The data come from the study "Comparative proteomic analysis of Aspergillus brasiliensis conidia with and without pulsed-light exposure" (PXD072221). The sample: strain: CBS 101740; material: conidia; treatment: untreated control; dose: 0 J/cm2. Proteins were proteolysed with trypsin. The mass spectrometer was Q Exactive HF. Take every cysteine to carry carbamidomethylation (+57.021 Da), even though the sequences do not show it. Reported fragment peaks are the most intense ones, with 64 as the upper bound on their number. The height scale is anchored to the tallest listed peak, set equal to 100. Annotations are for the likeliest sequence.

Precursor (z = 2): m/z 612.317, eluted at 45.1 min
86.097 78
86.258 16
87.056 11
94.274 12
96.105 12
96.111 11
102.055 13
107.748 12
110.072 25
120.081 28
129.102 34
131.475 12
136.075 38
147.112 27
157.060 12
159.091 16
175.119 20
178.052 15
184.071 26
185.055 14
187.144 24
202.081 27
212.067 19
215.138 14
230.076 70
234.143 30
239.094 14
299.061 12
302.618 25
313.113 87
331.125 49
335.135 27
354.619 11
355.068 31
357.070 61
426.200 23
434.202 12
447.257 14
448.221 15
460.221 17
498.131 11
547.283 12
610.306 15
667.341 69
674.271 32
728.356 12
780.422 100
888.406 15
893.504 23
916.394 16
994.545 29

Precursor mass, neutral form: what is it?
That works out to 1222.619 Da: (m/z − 1.00728) × 2.

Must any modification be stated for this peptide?
No, none to report.

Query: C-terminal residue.
The residue is lysine (K).

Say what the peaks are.
780.422 is y7+ | 86.097 is imm. L/I | 667.341 is y6+ | 136.075 is imm. Y | 129.102 is y1-H2O+ | 234.143 is y2+ | 335.135 is internal GYN | 147.112 is y1+ | 426.200 is b4-H2O+ | 448.221 is internal LGYN | 447.257 is y4+ | 102.055 is imm. E | 434.202 is internal GYNV | 87.056 is a1+

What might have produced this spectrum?
NETVLGYNVSK
Confidence: 98%

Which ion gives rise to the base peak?
For m/z 780.422, the assignment is y7+: the last 7 residues (LGYNVSK), charge 1+.

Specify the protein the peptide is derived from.
NAD-dependent epimerase/dehydratase domain-containing protein (ASPBRDRAFT_666527, A0A1L9U3A9), residues 170 to 180.